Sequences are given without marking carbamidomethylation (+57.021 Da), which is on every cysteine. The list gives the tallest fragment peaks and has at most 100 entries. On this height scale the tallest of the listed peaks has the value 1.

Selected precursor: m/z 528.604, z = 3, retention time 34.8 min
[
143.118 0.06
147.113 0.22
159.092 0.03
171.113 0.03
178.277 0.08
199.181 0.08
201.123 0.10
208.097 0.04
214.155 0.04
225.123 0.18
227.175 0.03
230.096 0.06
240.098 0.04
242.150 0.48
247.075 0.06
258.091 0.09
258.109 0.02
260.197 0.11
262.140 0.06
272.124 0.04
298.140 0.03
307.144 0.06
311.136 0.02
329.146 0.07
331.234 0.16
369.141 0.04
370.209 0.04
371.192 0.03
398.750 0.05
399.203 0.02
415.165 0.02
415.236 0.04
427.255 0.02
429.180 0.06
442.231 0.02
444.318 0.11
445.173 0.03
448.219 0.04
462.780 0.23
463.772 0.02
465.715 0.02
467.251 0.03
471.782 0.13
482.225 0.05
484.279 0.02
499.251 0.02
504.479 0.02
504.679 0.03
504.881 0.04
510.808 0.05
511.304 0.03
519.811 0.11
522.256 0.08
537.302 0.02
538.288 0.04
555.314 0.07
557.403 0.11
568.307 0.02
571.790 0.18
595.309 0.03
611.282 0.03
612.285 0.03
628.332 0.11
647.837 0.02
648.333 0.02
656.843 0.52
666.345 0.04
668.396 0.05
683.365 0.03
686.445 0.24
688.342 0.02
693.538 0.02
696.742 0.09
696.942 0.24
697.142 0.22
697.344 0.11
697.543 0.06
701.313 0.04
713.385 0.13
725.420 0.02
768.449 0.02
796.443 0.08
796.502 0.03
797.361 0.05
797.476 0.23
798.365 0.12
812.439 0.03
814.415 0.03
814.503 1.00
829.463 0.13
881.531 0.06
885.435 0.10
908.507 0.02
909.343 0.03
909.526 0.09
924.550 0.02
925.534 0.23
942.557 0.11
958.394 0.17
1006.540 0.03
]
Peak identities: 147.113 y1, 307.144 y2, 465.715 y7^2+, 522.256 y8^2+, 571.790 y9^2+, 628.332 y10^2+, 656.843 y11^2+, 713.385 y12^2+, 272.124 b2, 329.146 b3, 442.231 b4, 647.837 y11-H2O^2+, 648.333 y11-NH3^2+, 311.136 b3-H2O
ID: [+43.0058]-DLGLVLRDQSHCK (prob. 85%) / none of these (prob. 15%)
Formula: C65H110N22O22S | Monoisotopic mass: 1582.7886 Da | Backbone bonds with an ion: 8 of 12 | From protein: Terminal uridylyltransferase 4 (TUT4, Q5TAX3) | Protein positions: 85-97 | Protein's organism: Homo sapiens | Precursor neutral mass: 1582.790 Da

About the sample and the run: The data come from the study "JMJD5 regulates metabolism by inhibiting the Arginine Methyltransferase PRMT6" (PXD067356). The study's record names Homo sapiens and Mus musculus. Digestion was done with trypsin. Measured on Orbitrap Fusion Lumos (HCD).